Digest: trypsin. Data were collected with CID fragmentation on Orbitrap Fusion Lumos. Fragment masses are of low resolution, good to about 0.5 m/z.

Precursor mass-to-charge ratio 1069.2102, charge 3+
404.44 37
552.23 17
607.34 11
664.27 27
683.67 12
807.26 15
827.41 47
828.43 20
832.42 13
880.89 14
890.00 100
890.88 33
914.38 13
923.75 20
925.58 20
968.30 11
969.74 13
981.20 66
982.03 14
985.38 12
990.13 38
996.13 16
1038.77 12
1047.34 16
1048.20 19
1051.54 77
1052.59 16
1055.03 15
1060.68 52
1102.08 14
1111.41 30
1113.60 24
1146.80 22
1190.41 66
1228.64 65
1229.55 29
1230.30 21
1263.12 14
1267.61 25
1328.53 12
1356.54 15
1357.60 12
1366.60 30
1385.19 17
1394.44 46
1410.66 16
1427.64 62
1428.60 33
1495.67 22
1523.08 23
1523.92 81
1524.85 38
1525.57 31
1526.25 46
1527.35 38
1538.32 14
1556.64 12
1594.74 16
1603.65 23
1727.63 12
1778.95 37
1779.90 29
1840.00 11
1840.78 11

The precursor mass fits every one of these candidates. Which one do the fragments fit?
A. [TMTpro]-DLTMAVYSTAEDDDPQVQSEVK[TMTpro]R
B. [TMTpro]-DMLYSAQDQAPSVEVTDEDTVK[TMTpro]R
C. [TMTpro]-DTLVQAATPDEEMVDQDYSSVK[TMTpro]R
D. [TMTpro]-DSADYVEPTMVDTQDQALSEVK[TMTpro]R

The answer is B.

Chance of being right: 0.99
Interpreted peaks:
- y_4(2+), 404.44
- y_2, 607.34
- b_3, 664.27
- b_4, 827.41
- b_4 isotope, 828.43
- y_12-18(2+), 832.42
- y_13(2+), 890.00
- b_5, 914.38
- y_14(2+), 925.58
- b_6, 985.38
- y_16(2+), 1047.34
- y_6, 1051.54
- y_6 isotope, 1052.59
- y_17-18(2+), 1102.08
- y_17(2+), 1111.41
- b_7, 1113.60
- y_18(2+), 1146.80
- y_19(2+), 1190.41
- b_8, 1228.64
- b_8 isotope, 1229.55
- y_20-17(2+) or y_20-18(2+), 1263.12
- y_8, 1267.61
- y_21(2+) or a_9, 1328.53
- b_9, 1356.54
- b_9 isotope, 1357.60
- y_9, 1366.60
- y_22-17(2+) or y_22-18(2+), 1385.19
- b_10-17, 1410.66
- b_10, 1427.64
- b_10 isotope, 1428.60
- y_10, 1495.67
- y_11 or b_12-17, 1594.74
- y_13, 1778.95
- y_13 isotope, 1779.90